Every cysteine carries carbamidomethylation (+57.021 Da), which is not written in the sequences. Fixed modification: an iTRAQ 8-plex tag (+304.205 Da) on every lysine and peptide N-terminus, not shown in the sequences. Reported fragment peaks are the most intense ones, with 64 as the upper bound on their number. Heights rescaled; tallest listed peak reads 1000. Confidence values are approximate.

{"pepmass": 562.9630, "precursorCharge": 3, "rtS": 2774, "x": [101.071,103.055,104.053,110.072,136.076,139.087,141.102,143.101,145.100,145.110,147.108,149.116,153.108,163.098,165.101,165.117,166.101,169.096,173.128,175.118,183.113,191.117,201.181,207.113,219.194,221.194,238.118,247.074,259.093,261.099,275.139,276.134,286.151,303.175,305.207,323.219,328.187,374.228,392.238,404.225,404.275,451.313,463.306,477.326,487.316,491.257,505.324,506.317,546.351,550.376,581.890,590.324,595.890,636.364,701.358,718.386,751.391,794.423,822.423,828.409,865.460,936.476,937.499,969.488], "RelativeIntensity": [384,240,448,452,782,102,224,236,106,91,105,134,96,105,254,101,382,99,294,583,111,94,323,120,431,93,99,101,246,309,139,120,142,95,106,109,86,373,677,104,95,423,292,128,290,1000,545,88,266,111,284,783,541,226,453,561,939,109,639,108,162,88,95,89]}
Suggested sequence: SIMDAFQVSTQR
Confidence in the match: near certain, 99%
Next best: none
Monoisotopic mass: 1685.8714 Da
Precursor error: -2.5 ppm
Bond coverage: 11 of 11
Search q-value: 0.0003
Protein match: Double-strand break repair protein (Mre11A, A0A898BN55)
Taxon: Ctenopharyngodon idella
Peak labels: 101.071 = imm(Q) | 104.053 = imm(M) | 175.118 = y1 | 247.074 = MD internal | 276.134 = FQ internal | 286.151 = y2-NH3 | 303.175 = y2 | 392.238 = b1 | 404.225 = y3 | 477.326 = a2 | 487.316 = b2-H2O | 491.257 = y4 | 505.324 = b2 | 590.324 = y5 | 636.364 = b3 | 701.358 = y6-NH3 | 718.386 = y6 | 751.391 = b4 | 822.423 = b5 | 865.460 = y7 | 936.476 = y8 | 969.488 = b6

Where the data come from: Protease for the digest: trypsin. Spectra from Q Exactive.